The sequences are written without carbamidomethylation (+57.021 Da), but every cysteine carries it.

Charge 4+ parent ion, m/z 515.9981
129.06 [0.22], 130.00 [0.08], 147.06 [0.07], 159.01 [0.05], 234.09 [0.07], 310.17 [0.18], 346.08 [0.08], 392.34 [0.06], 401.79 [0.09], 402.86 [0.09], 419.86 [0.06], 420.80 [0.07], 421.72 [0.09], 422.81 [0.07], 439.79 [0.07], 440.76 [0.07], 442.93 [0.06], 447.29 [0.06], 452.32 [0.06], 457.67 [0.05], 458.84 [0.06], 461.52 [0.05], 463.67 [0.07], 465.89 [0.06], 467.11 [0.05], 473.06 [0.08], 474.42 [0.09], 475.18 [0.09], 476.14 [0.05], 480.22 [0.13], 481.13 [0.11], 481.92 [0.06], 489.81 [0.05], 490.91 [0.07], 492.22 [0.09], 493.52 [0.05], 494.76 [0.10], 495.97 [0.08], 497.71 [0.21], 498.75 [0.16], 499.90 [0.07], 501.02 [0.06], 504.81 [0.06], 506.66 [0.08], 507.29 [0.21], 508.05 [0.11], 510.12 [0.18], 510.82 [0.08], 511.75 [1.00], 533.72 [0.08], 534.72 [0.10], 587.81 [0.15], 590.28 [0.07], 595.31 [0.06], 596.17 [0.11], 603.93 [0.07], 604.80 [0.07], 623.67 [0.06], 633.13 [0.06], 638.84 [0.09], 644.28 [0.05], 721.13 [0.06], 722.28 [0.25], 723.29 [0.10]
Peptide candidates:
#1 EEQKEDKPQEEAKEESK 0.99
Modified residues: none
Theoretical neutral mass: 2059.9546 Da
Intensity explained: 26%
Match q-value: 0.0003
Order not shown by the fragments: E1-E5, D6-K7, P8-K13
Annotation:
129.06 [0.22] <y1-H2O>, 130.00 [0.08] <unknown>, 147.06 [0.07] <y1>, 159.01 [0.05] <unknown>, 234.09 [0.07] <y2>, 310.17 [0.18] <unknown>, 346.08 [0.08] <unknown>, 392.34 [0.06] <unknown>, 401.79 [0.09] <unknown>, 402.86 [0.09] <unknown>, 419.86 [0.06] <unknown>, 420.80 [0.07] <unknown>, 421.72 [0.09] <unknown>, 422.81 [0.07] <unknown>, 439.79 [0.07] <unknown>, 440.76 [0.07] <unknown>, 442.93 [0.06] <unknown>, 447.29 [0.06] <unknown>, 452.32 [0.06] <unknown>, 457.67 [0.05] <unknown>, 458.84 [0.06] <unknown>, 461.52 [0.05] <unknown>, 463.67 [0.07] <unknown>, 465.89 [0.06] <unknown>, 467.11 [0.05] <unknown>, 473.06 [0.08] <unknown>, 474.42 [0.09] <unknown>, 475.18 [0.09] <y8²⁺ or y4-NH3>, 476.14 [0.05] <unknown>, 480.22 [0.13] <unknown>, 481.13 [0.11] <unknown>, 481.92 [0.06] <unknown>, 489.81 [0.05] <unknown>, 490.91 [0.07] <unknown>, 492.22 [0.09] <y4>, 493.52 [0.05] <unknown>, 494.76 [0.10] <unknown>, 495.97 [0.08] <unknown>, 497.71 [0.21] <unknown>, 498.75 [0.16] <unknown>, 499.90 [0.07] <unknown>, 501.02 [0.06] <unknown>, 504.81 [0.06] <unknown>, 506.66 [0.08] <unknown>, 507.29 [0.21] <unknown>, 508.05 [0.11] <unknown>, 510.12 [0.18] <unknown>, 510.82 [0.08] <unknown>, 511.75 [1.00] <p-H2O⁴⁺>, 533.72 [0.08] <unknown>, 534.72 [0.10] <unknown>, 587.81 [0.15] <y10²⁺>, 590.28 [0.07] <unknown>, 595.31 [0.06] <unknown>, 596.17 [0.11] <unknown>, 603.93 [0.07] <unknown>, 604.80 [0.07] <unknown>, 623.67 [0.06] <unknown>, 633.13 [0.06] <unknown>, 638.84 [0.09] <unknown>, 644.28 [0.05] <b5>, 721.13 [0.06] <unknown>, 722.28 [0.25] <unknown>, 723.29 [0.10] <unknown>

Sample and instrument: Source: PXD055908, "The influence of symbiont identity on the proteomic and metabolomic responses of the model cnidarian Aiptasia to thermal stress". Source species: Exaiptasia diaphana. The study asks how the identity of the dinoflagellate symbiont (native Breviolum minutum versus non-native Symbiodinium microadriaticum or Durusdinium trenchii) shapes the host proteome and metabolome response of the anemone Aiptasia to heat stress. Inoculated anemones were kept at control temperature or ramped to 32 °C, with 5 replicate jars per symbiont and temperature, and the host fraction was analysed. Sample conditions: material: host tissue fraction (symbionts removed). Proteins were proteolysed with trypsin. Precursors were fragmented using HCD; instrument: Orbitrap Fusion Lumos. Fragment masses are of low resolution, good to about 0.5 m/z.